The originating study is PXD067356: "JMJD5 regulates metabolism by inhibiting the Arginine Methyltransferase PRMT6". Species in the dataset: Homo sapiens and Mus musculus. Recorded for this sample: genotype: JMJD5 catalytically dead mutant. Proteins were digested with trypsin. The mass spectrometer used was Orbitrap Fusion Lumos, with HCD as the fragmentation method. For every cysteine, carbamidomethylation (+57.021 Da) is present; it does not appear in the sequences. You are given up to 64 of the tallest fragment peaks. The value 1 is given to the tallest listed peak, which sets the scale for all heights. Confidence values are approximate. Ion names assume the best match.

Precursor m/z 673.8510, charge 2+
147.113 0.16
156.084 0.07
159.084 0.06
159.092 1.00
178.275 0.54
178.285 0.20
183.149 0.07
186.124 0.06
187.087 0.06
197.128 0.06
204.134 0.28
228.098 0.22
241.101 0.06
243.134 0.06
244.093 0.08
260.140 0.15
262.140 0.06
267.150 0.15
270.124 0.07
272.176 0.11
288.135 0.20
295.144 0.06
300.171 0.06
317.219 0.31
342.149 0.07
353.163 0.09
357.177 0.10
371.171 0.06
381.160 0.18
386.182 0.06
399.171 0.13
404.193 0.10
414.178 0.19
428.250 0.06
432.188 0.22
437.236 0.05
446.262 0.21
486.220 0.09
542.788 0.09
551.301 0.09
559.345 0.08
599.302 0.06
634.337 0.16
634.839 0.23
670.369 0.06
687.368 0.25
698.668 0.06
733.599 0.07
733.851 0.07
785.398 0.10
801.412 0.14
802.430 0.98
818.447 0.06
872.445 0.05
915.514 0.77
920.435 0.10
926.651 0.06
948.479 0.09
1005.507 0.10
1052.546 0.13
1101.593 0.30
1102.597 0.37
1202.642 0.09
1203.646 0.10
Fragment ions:
y1 147.113
imm. W 159.092
y2-H2O 186.124
y2 204.134
b2-H2O 228.098
int(EL) 243.134
int(NE) 244.093
int(TW-CO) 260.140
int(TW-H2O) 270.124
int(WI-CO) 272.176
int(TW) 288.135
int(WI) 300.171
y3 317.219
int(INE) 357.177
a3 404.193
b3-H2O 414.178
y4-H2O 428.250
b3 432.188
y4 446.262
int(NELE) 486.220
y9-NH3(2+) 542.788
y9(2+) 551.301
y5 559.345
y7-NH3 785.398
y7 802.430
y8 915.514
y9 1101.593
y9 13C 1102.597
y10 1202.642
y10 13C 1203.646
Call: [Carbamyl]-TTWINELELGK
Confidence in the match: probable, 85%
Runners-up: anything else, outside chance, 15%
Mods: carbamylation on the N-terminus; Calculated mass: 1345.6878 Da; Mass error: -0.2 ppm; Matched intensity: 64%; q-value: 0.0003; Protein match: Fanconi anemia group J protein (BRIP1, Q9BX63); Position in protein: 1215-1225; Observed mass: 1345.687 Da; Residues the ladder does not order: N5-E6